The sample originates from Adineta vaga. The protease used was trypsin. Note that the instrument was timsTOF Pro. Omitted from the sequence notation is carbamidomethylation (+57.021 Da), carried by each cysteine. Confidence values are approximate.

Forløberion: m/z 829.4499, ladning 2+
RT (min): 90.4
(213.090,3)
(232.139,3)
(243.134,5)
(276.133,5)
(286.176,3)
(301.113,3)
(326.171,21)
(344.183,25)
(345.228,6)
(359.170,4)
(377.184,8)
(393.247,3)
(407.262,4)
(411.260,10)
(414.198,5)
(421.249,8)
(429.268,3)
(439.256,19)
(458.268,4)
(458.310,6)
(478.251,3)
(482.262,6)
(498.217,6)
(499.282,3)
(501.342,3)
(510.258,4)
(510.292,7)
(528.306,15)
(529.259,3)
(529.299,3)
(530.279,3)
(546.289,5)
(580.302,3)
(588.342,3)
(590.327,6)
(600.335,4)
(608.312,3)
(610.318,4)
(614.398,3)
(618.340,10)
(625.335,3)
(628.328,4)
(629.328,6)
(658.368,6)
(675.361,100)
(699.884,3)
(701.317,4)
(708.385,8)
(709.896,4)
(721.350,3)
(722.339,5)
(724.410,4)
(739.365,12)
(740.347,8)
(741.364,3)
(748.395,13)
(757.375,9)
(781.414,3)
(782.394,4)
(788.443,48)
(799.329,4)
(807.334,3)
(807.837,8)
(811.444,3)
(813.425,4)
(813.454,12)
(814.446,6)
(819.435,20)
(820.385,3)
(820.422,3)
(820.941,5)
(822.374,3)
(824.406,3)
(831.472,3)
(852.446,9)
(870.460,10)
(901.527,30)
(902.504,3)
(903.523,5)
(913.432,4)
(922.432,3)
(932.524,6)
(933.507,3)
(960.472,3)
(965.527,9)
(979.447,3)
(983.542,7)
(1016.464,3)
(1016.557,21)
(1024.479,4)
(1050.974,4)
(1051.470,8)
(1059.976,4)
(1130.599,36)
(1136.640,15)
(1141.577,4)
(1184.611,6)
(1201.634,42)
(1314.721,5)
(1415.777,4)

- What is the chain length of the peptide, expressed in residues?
  Residues: 15.

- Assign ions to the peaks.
  232.139	y2
345.228	y3
458.310	y4
618.340	y5
675.361	y6
788.443	y7
901.527	y8
1016.557	y9
1130.599	y10
1201.634	y11
1314.721	y12
1415.777	y13
708.385	y13++
243.134	b2
344.183	b3
528.306	b5
757.375	b7
870.460	b8
983.542	b9
1184.611	y11-NH3
699.884	y13-NH3++
326.171	b3-H2O
439.256	b4-H2O
510.292	b5-H2O
739.365	b7-H2O
740.347	b7-NH3
852.446	b8-H2O
965.527	b9-H2O
820.941	parent-NH3++
286.176	internal TIA
301.113	internal AND
414.198	internal IAND

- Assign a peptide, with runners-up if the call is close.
  EITIANDLIGCIIGR (confident, 99%)

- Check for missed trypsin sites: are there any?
  There are none.

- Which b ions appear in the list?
  b2, b3, b5, b7, b8 and b9.

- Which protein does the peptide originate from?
  K Homology domain-containing protein (EDS130_LOCUS4125, A0A816DZR4, Adineta ricciae), residues 279 to 293; the same sequence is also encoded elsewhere (other genes: 13).